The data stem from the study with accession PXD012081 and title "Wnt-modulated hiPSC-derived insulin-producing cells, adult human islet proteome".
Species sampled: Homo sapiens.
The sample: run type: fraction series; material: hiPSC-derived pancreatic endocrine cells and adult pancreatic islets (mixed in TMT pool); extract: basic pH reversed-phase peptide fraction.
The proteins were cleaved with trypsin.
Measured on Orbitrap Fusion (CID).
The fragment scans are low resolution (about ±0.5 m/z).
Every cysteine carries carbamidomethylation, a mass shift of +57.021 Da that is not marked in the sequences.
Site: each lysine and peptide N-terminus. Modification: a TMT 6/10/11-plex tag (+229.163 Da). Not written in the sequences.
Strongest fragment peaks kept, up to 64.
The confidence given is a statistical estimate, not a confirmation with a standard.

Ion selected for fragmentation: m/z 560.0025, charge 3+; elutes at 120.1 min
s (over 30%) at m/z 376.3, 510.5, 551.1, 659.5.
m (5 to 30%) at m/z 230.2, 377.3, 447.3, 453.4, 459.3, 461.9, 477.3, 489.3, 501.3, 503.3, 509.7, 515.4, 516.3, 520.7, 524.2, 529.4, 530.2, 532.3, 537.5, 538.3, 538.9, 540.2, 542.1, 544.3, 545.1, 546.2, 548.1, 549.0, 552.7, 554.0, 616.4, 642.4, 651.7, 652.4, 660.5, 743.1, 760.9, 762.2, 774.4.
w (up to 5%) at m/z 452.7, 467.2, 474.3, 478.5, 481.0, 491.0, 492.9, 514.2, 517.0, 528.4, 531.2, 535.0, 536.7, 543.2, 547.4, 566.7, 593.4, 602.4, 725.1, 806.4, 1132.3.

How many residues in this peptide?
Residues: 10.

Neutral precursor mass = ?
Taking the proton mass 1.00728 off the m/z and then multiplying by 3 gives 1676.986 Da.

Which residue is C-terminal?
Residue: lysine (K).

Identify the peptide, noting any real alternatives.
ERFLEDLVAK (confidence 0.99)

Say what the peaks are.
y1 = 376.3, y2 = 447.3, y4 = 659.5, b2 = 515.4, b6++ = 510.5, b8++ = 616.4, y3-H2O = 528.4, y3-NH3 = 529.4, b6-H2O++ = 501.3, precursor-H2O+++ = 554.0, y1 isotope = 377.3, b2 isotope = 516.3

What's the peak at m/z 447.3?
Peak m/z 447.3 -> y2: the last 2 residues (AK), charge 1+.

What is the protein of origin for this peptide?
Uncharacterized protein C14orf119 (C14orf119, Q9NWQ9), residues 55 to 64.

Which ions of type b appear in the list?
b2, b6 and b8.